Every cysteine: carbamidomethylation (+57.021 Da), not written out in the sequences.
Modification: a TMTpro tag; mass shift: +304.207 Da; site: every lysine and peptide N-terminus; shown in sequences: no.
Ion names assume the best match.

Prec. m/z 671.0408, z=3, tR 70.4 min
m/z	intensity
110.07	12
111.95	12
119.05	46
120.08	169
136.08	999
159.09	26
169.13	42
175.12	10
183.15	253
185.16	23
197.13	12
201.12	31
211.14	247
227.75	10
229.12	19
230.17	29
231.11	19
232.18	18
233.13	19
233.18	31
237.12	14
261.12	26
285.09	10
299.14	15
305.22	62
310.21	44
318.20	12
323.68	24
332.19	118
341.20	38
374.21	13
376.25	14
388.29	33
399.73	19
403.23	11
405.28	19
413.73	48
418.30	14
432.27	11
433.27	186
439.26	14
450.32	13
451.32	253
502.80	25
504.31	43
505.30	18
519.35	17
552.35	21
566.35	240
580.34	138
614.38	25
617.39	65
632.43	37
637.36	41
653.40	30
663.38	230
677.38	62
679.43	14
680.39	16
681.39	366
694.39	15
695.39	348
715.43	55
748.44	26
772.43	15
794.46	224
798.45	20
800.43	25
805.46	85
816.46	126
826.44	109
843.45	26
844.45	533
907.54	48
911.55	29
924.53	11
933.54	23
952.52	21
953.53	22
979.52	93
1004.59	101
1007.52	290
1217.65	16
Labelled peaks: 451.32: y1, 566.35: y2, 695.39: y3, 794.46: y4, 907.54: y5, 1004.59: y6, 502.80: y6++, 433.27: b1, 580.34: b2, 681.39: b3, 844.45: b4, 1007.52: b5, 1217.65: b7, 677.38: y3-H2O, 663.38: b3-H2O, 826.44: b4-H2O, 405.28: a1, 552.35: a2, 653.40: a3, 816.46: a4, 979.52: a5, 183.15: internal PL-CO, 201.12: internal VE-CO, 211.14: internal PL, 229.12: internal VE, 233.13: internal YP-CO, 261.12: internal YP, 310.21: internal PLV, 374.21: internal YPL, 439.26: internal PLVE, 120.08: Imm-F, 136.08: Imm-Y, 305.22: intact tag
Leading candidate: QFTYYPLVEDK
ID confidence: very high
Modifications: only the fixed ones | Chemical formula: C83[13C]14H145N15[15N]4O26 | Precursor error: +2.3 ppm | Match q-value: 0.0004 | Source protein: Nuclear factor NF-kappa-B p100 subunit (NFKB2, Q00653) | Organism: Homo sapiens | Neutral mass: 2010.101 Da

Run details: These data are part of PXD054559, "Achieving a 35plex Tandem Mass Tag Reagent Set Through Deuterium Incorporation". The sample derives from Homo sapiens. Sample conditions: material: cells. Protein cleavage by trypsin. Tandem mass spectra were obtained by HCD.